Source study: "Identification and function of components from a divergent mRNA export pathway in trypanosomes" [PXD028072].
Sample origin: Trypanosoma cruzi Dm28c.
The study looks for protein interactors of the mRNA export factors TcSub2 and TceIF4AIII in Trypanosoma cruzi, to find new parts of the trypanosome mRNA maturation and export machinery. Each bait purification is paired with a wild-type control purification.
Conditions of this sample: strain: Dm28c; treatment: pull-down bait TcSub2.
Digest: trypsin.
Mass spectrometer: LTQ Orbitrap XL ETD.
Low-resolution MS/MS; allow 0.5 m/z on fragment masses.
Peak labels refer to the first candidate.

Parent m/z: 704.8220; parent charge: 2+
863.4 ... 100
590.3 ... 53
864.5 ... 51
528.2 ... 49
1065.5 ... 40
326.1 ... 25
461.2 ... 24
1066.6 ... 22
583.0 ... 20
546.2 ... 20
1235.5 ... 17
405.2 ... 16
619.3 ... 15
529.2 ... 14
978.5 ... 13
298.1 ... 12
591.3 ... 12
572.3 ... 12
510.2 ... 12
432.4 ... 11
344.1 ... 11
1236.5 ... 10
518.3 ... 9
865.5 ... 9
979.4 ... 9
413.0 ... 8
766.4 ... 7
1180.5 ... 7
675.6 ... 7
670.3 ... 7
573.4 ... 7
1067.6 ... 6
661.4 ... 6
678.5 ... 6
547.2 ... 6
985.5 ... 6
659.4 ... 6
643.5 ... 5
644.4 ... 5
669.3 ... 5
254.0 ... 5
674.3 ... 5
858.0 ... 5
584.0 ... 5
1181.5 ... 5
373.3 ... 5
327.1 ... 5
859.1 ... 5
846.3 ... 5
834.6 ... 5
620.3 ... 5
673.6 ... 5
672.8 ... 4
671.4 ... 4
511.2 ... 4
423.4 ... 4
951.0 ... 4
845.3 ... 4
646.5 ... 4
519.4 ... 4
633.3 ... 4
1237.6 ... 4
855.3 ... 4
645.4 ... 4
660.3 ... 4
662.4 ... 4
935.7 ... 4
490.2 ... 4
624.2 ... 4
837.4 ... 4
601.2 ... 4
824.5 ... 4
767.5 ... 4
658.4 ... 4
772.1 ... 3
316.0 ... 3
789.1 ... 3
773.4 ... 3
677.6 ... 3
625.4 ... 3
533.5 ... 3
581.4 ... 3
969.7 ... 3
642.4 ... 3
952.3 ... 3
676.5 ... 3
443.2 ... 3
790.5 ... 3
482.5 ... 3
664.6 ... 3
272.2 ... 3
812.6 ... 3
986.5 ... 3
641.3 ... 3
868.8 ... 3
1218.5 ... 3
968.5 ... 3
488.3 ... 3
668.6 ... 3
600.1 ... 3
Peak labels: y3 +TER at 405.2, y4 +L at 518.3, y5 +T at 619.3, y6 +F at 766.4, y7 +P at 863.4, y7^2+ at 432.4, y8 +D at 978.5, y9 +S at 1065.5, y10 +D at 1180.5, b2 +(ac)-WD at 344.1, b4 +SD at 546.2, b2-H2O at 326.1, b4-H2O at 528.2, y4 isotope at 519.4, b4-H2O isotope at 529.2, b4 isotope at 547.2, y5 isotope at 620.3, y6 isotope at 767.5, y7 isotope at 864.5, y8 isotope at 979.4, y9 isotope at 1066.6, y10 isotope at 1181.5
Candidates, best first:
- (ac)-WDSDPFTLTER: strong
PTMs: acetylation on the N-terminus
Formula: C63H89N15O22
Theoretical neutral mass: 1407.6307 Da
Cleavages seen: 8 of 10
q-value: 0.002
Precursor neutral mass: 1407.629 Da
Residues whose order the peaks leave open: T9-R11